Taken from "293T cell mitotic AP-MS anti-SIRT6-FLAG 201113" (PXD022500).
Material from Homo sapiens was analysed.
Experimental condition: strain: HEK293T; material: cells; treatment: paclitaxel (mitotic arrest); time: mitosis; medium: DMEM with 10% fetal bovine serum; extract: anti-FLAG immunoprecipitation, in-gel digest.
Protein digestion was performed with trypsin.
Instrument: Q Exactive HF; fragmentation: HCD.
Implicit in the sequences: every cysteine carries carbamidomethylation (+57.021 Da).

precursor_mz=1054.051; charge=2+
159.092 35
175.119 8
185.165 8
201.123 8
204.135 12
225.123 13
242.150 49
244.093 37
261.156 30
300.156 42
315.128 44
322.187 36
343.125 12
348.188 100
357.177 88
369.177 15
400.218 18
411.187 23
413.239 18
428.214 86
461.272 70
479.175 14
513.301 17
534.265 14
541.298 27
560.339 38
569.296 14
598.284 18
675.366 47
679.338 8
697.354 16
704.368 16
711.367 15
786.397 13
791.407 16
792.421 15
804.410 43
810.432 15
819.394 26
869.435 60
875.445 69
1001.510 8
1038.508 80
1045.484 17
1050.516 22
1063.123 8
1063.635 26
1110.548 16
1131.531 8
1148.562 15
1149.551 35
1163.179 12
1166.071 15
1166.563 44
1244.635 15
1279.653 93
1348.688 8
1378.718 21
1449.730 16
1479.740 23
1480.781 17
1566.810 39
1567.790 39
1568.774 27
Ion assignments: no ion series assigned
Candidate: none found
Precursor neutral mass: 2106.087 Da